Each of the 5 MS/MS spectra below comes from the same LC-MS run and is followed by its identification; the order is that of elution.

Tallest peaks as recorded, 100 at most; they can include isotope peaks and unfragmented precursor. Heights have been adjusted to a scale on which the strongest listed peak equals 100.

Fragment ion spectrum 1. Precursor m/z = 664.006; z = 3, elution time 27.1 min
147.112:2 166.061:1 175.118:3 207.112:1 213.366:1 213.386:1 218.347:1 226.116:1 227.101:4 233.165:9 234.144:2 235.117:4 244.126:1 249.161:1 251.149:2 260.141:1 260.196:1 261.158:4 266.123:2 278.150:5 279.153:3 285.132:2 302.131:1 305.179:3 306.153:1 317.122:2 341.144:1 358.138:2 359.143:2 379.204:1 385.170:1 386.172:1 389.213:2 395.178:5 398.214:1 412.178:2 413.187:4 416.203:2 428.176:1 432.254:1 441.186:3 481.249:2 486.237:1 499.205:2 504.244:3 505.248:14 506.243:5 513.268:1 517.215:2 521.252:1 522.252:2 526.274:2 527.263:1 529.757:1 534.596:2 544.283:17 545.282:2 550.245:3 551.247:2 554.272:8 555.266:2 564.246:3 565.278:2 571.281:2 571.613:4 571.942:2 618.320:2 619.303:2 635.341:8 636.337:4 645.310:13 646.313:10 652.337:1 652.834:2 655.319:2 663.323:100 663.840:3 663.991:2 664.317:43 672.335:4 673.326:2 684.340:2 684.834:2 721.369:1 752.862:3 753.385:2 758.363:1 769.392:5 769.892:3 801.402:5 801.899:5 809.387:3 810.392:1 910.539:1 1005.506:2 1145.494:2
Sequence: FIQPHAQVM[+15.9949]IHQPSGGAR
Confidence in the match: 0.90
Measured neutral mass: 1988.996 Da
Interpreted peaks: 175.118 (y1), 233.165 (a2), 261.158 (b2), 306.153 (int PHA), 379.204 (int IHQ), 389.213 (b3), 526.274 (y6-H2O), 527.263 (y6-NH3), 534.596 (y15(3+)), 544.283 (y6), 545.282 (y6+i), 652.337 (y13-CH4SO(2+)), 652.834 (y13-CH4SO(2+)+i), 655.319 (y7-NH3), 672.335 (y7), 684.340 (y13(2+)), 752.862 (y14(2+)), 769.392 (y15-CH4SO(2+)), 769.892 (y15-CH4SO(2+)+i), 801.402 (y15(2+)), 801.899 (y15(2+)+i), 809.387 (y8), 810.392 (y8+i)

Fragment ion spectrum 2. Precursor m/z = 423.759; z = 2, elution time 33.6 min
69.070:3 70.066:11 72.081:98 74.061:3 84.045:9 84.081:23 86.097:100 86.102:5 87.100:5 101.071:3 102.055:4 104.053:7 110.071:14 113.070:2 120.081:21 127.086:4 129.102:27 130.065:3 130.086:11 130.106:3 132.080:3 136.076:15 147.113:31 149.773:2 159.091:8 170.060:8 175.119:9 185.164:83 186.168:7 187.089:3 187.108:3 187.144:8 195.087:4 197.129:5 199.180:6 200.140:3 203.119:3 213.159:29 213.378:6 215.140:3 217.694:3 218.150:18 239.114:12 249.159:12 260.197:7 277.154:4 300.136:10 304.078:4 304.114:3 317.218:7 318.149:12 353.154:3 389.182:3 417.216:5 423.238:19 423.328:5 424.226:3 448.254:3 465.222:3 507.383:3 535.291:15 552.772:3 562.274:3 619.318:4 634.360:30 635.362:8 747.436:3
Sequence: VLVSMVAK
Confidence in the match: 0.99
Measured neutral mass: 845.503 Da
Interpreted peaks: 72.081 (imm V), 84.081 (imm K-NH3), 86.097 (imm L/I), 87.100 (imm L/I+i), 104.053 (imm M), 129.102 (y1-H2O), 130.086 (y1-NH3), 130.106 (y1-H2O+i), 147.113 (y1), 185.164 (a2), 186.168 (a2+i), 187.108 (int VS), 200.140 (y2-H2O), 213.159 (b2), 218.150 (y2), 300.136 (int VSM-H2O), 317.218 (y3), 318.149 (int VSM), 389.182 (int SMVA), 417.216 (int VSMV), 448.254 (y4), 535.291 (y5), 634.360 (y6), 635.362 (y6+i), 747.436 (y7)

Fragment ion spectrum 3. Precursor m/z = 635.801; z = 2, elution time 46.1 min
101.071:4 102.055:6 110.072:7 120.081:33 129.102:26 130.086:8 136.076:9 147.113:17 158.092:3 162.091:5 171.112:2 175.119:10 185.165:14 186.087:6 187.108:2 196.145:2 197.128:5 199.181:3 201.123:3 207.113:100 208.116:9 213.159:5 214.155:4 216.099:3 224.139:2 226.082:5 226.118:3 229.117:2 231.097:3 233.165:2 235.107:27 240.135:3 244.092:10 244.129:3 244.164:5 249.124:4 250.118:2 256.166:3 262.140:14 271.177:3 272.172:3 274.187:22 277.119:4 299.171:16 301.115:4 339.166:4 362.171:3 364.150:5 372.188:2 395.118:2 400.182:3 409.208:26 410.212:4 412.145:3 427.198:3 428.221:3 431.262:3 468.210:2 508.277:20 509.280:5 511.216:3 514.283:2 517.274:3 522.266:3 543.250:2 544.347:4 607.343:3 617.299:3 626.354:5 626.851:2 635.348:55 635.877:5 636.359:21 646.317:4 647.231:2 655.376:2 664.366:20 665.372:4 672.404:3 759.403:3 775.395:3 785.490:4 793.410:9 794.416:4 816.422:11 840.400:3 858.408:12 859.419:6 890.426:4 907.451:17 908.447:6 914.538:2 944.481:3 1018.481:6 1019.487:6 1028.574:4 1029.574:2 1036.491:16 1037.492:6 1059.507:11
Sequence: SFENEGVVFDK
Confidence in the match: 0.99
Measured neutral mass: 1269.587 Da
Interpreted peaks: 102.055 (imm E), 120.081 (imm F), 129.102 (y1-H2O), 130.086 (y1-NH3), 147.113 (y1), 207.113 (a2), 208.116 (a2+i), 216.099 (int EN-CO), 226.082 (int EN-H2O), 235.107 (b2), 244.092 (int EN), 244.129 (y2-H2O), 249.124 (int FE-CO), 256.166 (int GVV), 262.140 (y2), 277.119 (int FE), 301.115 (int NEG), 362.171 (int VFD), 364.150 (b3), 400.182 (int NEGV), 409.208 (y3), 410.212 (y3+i), 508.277 (y4), 509.280 (y4+i), 607.343 (y5), 647.231 (b6-NH3), 664.366 (y6), 665.372 (y6+i), 775.395 (y7-H2O), 793.410 (y7), 794.416 (y7+i), 890.426 (y8-NH3), 907.451 (y8), 908.447 (y8+i), 1018.481 (y9-H2O), 1019.487 (y9-H2O+i), 1036.491 (y9), 1037.492 (y9+i)

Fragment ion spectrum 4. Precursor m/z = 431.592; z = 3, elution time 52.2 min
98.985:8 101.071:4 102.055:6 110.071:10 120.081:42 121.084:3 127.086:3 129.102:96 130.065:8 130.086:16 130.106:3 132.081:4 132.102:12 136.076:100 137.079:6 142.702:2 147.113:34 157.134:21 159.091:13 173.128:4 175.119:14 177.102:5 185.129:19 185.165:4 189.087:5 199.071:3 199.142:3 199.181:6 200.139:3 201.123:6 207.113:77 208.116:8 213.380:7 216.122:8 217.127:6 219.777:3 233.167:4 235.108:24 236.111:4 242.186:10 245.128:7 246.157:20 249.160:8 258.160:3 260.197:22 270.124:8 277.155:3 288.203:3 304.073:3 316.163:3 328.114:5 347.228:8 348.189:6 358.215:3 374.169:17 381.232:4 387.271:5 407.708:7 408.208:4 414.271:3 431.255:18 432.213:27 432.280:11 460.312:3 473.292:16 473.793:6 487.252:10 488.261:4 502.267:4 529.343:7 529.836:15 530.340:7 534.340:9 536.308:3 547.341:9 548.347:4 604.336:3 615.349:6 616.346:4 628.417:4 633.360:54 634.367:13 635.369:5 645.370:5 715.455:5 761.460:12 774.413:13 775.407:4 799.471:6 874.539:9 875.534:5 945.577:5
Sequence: AYLALKPFEIK
Confidence in the match: 0.99
Measured neutral mass: 1291.754 Da
Interpreted peaks: 102.055 (imm E), 120.081 (imm F), 121.084 (imm F+i), 129.102 (y1-H2O), 130.086 (y1-NH3), 130.106 (y1-H2O+i), 136.076 (imm Y), 137.079 (imm Y+i), 147.113 (y1), 157.134 (int LA-CO), 185.129 (int LA), 207.113 (a2), 208.116 (a2+i), 235.108 (b2), 236.111 (b2+i), 242.186 (y2-H2O), 245.128 (int PF), 249.160 (int YL-CO), 260.197 (y2), 277.155 (int YL), 348.189 (b3), 374.169 (int PFE), 381.232 (y6(2+)), 473.292 (y8(2+)), 473.793 (y8(2+)+i), 487.252 (int PFEI), 502.267 (int KPFE), 529.836 (y9(2+)), 530.340 (y9(2+)+i), 536.308 (y4), 615.349 (y5-H2O), 616.346 (y5-H2O+i), 633.360 (y5), 634.367 (y5+i), 635.369 (y5+2i), 761.460 (y6), 874.539 (y7), 945.577 (y8)

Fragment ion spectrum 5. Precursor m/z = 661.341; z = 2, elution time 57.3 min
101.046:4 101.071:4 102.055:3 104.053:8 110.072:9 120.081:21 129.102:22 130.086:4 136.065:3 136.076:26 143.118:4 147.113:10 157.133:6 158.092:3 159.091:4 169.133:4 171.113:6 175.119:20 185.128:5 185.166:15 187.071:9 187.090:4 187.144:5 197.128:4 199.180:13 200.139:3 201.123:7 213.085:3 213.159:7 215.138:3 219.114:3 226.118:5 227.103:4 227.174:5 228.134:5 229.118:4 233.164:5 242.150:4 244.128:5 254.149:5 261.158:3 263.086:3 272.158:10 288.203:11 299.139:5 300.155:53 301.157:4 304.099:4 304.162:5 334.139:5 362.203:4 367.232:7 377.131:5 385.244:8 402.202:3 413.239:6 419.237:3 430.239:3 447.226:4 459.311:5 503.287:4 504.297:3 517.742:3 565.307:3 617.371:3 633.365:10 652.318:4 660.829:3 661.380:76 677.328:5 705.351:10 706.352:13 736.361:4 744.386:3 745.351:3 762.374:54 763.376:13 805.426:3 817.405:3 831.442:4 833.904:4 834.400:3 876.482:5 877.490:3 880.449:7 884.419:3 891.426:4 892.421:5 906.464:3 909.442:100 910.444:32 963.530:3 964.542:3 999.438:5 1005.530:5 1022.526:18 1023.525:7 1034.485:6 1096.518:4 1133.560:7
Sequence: ADLIFGSNSELR
Confidence in the match: 0.99
Measured neutral mass: 1320.667 Da
Interpreted peaks: 102.055 (imm E), 120.081 (imm F), 158.092 (y1-NH3), 175.119 (y1), 187.071 (b2), 199.180 (int LI-CO), 201.123 (int DL-CO), 227.174 (int LI), 229.118 (int DL), 233.164 (int IF-CO), 261.158 (int IF), 272.158 (a3), 288.203 (y2), 300.155 (b3), 301.157 (b3+i), 385.244 (a4), 413.239 (b4), 705.351 (y6), 745.351 (y7-NH3), 762.374 (y7), 763.376 (y7+i), 891.426 (y8-H2O), 892.421 (y8-NH3), 909.442 (y8), 910.444 (y8+i), 1022.526 (y9), 1023.525 (y9+i), 1034.485 (b10)

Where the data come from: The sample originates from Maribacter sp. MAR_2009_72. The study asks how particle-associated Maribacter strains degrade laminarin without a canonical polysaccharide utilization locus. Maribacter sp. MAR_2009_72 was grown on limiting casamino acids alone or with added laminarin, glucose or galactose, in triplicate cultures, and whole-cell proteomes were compared. Recorded for this sample: strain: MAR_2009_72 (DSM 29384); material: cells; medium: HaHa_100V with 0.3 g/L casamino acids; treatment: galactose; dose: 2 g/L; time: harvest at OD600 0.25. The peptides come from proteins digested with trypsin. Instrument: Q Exactive HF, HCD.